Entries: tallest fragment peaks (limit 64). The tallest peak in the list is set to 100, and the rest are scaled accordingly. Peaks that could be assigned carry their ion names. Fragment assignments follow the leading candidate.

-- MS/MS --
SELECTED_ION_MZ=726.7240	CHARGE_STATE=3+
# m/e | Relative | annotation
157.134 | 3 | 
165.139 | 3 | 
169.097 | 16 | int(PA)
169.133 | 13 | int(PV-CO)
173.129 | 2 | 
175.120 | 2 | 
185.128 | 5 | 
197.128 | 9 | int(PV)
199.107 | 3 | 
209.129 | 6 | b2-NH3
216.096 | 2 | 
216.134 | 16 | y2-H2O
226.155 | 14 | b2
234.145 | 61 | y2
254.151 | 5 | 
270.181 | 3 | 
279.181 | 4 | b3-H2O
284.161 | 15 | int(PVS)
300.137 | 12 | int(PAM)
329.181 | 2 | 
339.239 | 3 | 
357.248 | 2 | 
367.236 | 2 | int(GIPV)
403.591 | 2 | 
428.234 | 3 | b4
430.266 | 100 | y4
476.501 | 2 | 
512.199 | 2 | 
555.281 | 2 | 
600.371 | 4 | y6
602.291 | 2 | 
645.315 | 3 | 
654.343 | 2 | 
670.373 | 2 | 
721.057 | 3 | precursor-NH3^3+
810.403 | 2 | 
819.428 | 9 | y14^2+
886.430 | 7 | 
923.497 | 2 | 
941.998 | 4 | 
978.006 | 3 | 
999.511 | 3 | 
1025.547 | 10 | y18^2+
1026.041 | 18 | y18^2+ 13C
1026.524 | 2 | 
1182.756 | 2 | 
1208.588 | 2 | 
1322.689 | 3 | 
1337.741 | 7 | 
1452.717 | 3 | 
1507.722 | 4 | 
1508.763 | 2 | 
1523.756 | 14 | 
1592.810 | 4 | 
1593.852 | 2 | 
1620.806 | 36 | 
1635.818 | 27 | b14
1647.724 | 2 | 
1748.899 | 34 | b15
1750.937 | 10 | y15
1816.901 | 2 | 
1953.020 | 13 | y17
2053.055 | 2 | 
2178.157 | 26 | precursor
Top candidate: KPAMIEFSRLEFEGIPVSK
Confidence: very high
Molecular formula: C100H160N24O28S
Precursor error: -2.4 ppm
Intensity explained: 73%
Cleavages seen: 8 of 18
Taxon: Nitrososphaera viennensis

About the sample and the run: Species: Nitrososphaera viennensis EN76. Conditions of this sample: strain: EN76; material: cells; treatment: copper limitation (TETA chelator); time: 13 days; extract: TRIzol protein extract. Enzyme used for proteolysis: trypsin. Source instrument: Q Exactive Plus. Processing: isotope clusters collapsed and converted to charge 1; other peaks left as measured.